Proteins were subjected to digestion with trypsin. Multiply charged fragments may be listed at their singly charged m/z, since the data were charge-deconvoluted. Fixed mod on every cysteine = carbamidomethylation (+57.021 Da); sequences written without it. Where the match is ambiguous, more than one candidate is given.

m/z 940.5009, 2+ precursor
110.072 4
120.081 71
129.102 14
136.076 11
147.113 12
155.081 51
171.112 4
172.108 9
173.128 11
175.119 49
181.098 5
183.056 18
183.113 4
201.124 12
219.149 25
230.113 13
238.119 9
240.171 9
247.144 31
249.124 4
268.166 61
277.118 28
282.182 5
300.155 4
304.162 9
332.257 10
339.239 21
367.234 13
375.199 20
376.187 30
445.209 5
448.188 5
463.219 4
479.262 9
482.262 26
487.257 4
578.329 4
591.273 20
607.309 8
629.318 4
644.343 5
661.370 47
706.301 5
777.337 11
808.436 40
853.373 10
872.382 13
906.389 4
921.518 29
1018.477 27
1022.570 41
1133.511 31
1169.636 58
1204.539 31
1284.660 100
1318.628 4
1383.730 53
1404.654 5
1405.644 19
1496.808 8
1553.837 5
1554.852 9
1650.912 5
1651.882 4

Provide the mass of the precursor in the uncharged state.
Neutral mass = 2 × (m/z − 1.00728) = 1878.987 Da.

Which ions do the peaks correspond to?
  120.081 immonium F
  155.081 internal PG
  171.112 internal GL
  175.119 y1+
  230.113 b3+
  249.124 internal FT
  268.166 internal PGL
  304.162 y2+
  367.234 internal PGLV
  463.219 internal VDFT
  479.262 b6-H2O+
  482.262 internal PGLVD
  487.257 internal PFLE
  578.329 b7-H2O+
  644.343 y5-NH3+
  661.370 y5+
  808.436 y6+
  921.518 y7+
  1022.570 y8+
  1169.636 y9+
  1284.660 y10+
  1383.730 y11+
  1496.808 y12+
  1553.837 y13+
  1554.852 y13+ isotope

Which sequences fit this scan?
GATPGLVDFTLFPFLER (prob. 0.99)

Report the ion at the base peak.
The peak at m/z 1284.660 is assigned to y10+, which represents the last 10 residues (DFTLFPFLER), charge 1+.

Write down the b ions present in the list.
b3.

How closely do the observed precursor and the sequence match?
Theoretical m/z = 940.5013, thus error = -0.4 ppm.

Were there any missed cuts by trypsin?
Missed cleavages: none.